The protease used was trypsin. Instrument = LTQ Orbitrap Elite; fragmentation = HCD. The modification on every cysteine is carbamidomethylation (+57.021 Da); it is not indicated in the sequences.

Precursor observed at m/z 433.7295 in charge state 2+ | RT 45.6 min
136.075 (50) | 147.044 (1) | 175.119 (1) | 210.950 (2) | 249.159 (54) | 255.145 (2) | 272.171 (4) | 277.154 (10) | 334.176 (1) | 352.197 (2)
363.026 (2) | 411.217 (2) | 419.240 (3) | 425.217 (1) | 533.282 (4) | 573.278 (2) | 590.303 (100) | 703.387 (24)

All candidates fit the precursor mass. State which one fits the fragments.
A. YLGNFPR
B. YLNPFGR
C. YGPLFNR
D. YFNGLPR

A (YLGNFPR).

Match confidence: secure, 99%
Peak labels: 136.075: Y immonium, 175.119: y_1, 249.159: a_2, 255.145: y_2-NH3, 272.171: y_2, 277.154: b_2, 334.176: b_3, 352.197: y_6^2, 419.240: y_3, 425.217: p-NH3^2, 533.282: y_4, 573.278: y_5-NH3, 590.303: y_5, 703.387: y_6